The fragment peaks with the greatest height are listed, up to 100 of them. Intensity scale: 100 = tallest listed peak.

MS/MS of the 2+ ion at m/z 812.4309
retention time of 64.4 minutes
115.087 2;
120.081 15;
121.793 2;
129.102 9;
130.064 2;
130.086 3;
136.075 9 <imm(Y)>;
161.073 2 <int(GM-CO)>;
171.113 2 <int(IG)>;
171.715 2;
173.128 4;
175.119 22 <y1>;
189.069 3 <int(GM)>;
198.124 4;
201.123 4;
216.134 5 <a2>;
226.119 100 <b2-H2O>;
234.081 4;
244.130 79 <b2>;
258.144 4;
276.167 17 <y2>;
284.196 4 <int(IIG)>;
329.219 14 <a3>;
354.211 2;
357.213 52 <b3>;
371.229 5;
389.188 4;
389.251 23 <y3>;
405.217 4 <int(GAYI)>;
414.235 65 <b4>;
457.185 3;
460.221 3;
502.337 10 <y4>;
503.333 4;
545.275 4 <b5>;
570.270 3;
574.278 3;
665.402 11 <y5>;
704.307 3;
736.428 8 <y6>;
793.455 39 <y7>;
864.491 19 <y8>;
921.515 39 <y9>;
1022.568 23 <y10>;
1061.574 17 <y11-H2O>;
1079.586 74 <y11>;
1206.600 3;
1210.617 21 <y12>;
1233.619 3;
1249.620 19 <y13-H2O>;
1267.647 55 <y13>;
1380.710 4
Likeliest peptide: (carb)-SIIGMGTGAGAYILTR - firm, 99%
Molecular formula: C70H118N20O22S
Species: Homo sapiens
Measured neutral mass: 1622.847 Da
Order not fixed by the main ion series: S1-I2

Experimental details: Source species: Homo sapiens. Recorded for this sample: material: lung tissue; clinical group: lung squamous cell carcinoma tumor; method: label-free LC-MS/MS, Q Exactive, basic reversed-phase fractionation; fraction: bRPLC fraction 02. The proteins underwent trypsin digestion. Precursor fragmentation: HCD.